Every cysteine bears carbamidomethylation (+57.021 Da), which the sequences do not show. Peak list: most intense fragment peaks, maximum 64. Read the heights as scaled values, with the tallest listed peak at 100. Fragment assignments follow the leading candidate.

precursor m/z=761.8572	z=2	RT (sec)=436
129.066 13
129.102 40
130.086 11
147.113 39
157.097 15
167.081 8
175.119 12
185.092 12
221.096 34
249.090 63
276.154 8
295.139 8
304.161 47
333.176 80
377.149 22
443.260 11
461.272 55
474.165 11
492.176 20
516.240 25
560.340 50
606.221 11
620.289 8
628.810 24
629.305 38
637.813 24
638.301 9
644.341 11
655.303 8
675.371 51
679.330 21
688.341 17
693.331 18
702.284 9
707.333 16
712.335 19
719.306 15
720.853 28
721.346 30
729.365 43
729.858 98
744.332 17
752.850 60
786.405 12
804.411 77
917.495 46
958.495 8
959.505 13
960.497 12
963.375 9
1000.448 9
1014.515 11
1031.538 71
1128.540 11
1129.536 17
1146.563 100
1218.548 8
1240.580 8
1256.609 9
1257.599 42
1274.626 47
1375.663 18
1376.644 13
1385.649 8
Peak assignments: {"y1 +K": 147.113, "y2 +E": 276.154, "y3 +G": 333.176, "y4 +K": 461.272, "y5 +V": 560.340, "y6 +D": 675.371, "y7 +E": 804.411, "y8 +L": 917.495, "y9 +N": 1031.538, "y10 +D": 1146.563, "y11 +Q": 1274.626, "y11++": 637.813, "y12 +T": 1375.663, "y12++": 688.341, "b2 +M[+15.9949]T": 249.090, "b3 +Q": 377.149, "b4 +D": 492.176, "b5 +N": 606.221, "b6 +L": 719.306, "b8 +ED": 963.375, "y1-H2O": 129.102, "y1-NH3": 130.086, "y4-H2O": 443.260, "y7-H2O": 786.405, "y9-NH3": 1014.515, "y10-NH3": 1129.536, "y11-H2O": 1256.609, "y11-NH3": 1257.599, "y11-H2O++": 628.810, "y11-NH3++": 629.305, "y12-H2O++": 679.330, "b2-CH4SO": 185.092, "b4-H2O": 474.165, "b6-CH4SO": 655.303, "b6-NH3": 702.284, "a2": 221.096, "precursor-CH4SO++": 729.858, "precursor-H2O++": 752.850}
Call: M[+15.9949]TQDNLEDVKGEK
Estimated probability: 99%
Chemical formula: C61H103N17O26S | Calculated mass: 1521.6981 Da | Precursor error: +1.2 ppm | Matched intensity: 76% | Backbone bonds with an ion: 12 of 12 | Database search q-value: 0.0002 | Organism: Stylophora pistillata | Order not shown by the fragments: none

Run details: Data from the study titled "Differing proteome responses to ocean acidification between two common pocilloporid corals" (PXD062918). Derived from Stylophora pistillata. Experimental condition: material: whole body tissue; treatment: seawater pCO2 ~480 ppm (control); time: 62 days; medium: seawater at 28 C; method: Q Exactive HF, label-free. The digestion used trypsin. Acquired with HCD fragmentation.